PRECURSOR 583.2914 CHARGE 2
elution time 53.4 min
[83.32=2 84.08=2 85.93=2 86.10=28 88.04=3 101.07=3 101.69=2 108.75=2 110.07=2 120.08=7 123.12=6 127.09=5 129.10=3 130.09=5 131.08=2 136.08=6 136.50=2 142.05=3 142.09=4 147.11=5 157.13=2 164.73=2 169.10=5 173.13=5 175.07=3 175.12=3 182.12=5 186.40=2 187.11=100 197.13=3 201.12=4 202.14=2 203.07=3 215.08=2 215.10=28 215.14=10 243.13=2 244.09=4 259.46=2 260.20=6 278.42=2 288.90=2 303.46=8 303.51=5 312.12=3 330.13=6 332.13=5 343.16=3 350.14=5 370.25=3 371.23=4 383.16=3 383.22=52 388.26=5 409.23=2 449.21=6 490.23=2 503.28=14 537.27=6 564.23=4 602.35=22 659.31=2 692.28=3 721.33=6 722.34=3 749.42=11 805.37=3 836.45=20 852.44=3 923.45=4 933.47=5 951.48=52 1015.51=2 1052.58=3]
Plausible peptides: {"DVDSFVDQLK": "confident"}
Modified residues: none | Molecular formula: C51H80N12O19 | Precursor mass error: +1.7 ppm | Explained intensity: 65% | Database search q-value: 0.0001 | Observed mass: 1164.568 Da | Residues whose order the peaks leave open: D1-V2
Explained peaks: 147.11 y1 +K, 260.20 y2 +L, 388.26 y3 +Q, 503.28 y4 +D, 602.35 y5 +V, 749.42 y6 +F, 836.45 y7 +S, 951.48 y8 +D, 215.10 b2 +DV, 330.13 b3 +D, 564.23 b5 +SF, 129.10 y1-H2O, 130.09 y1-NH3, 370.25 y3-H2O, 371.23 y3-NH3, 933.47 y8-H2O, 312.12 b3-H2O, 88.04 a1, 187.11 a2, 175.07 internal DS-CO, 203.07 internal DS, 244.09 internal DQ, 332.13 internal DSF-H2O, 350.14 internal DSF, 449.21 internal VDSF, 84.08 imm K-NH3, 86.10 imm L/I, 101.07 imm Q, 120.08 imm F

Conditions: organism=Drosophila melanogaster. Sample conditions: material: cultured cells; medium: Schneider's Drosophila medium; time: 48 h. Protease for the digest: trypsin. Mass spectrometer Q Exactive HF, fragmentation HCD.